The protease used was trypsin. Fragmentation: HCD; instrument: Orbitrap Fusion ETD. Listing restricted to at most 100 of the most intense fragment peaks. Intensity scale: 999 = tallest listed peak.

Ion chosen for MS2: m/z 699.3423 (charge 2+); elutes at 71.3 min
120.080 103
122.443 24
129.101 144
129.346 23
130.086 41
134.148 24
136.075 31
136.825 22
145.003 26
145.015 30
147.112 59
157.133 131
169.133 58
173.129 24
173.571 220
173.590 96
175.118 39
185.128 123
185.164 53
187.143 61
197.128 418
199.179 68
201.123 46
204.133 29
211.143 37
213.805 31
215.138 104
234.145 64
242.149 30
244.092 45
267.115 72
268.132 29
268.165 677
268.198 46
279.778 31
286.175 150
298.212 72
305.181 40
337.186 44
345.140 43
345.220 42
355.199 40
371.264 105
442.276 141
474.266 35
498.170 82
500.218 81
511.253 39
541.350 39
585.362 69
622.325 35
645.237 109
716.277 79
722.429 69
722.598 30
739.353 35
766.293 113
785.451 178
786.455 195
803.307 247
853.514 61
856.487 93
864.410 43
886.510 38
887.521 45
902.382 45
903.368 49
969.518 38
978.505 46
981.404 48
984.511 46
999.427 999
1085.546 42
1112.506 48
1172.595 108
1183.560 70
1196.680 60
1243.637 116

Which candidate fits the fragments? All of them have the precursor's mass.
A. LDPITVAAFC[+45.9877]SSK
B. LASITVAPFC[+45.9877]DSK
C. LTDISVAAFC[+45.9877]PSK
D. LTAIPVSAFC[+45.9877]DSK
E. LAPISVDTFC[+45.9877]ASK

Option D.

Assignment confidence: 0.99
Ions assigned: 147.112 -> y1, 234.145 -> y2, 498.170 -> y4, 645.237 -> y5, 716.277 -> y6, 803.307 -> y7, 902.382 -> y8, 999.427 -> y9, 500.218 -> y9²⁺, 1112.506 -> y10, 1183.560 -> y11, 215.138 -> b2, 286.175 -> b3, 129.101 -> y1-H2O, 130.086 -> y1-NH3, 981.404 -> y9-H2O, 197.128 -> b2-H2O, 268.165 -> b3-H2O, 187.143 -> a2, 157.133 -> internal AI-CO, 185.128 -> internal AI, 211.143 -> internal IP, 355.199 -> internal PVSA, 120.080 -> immonium F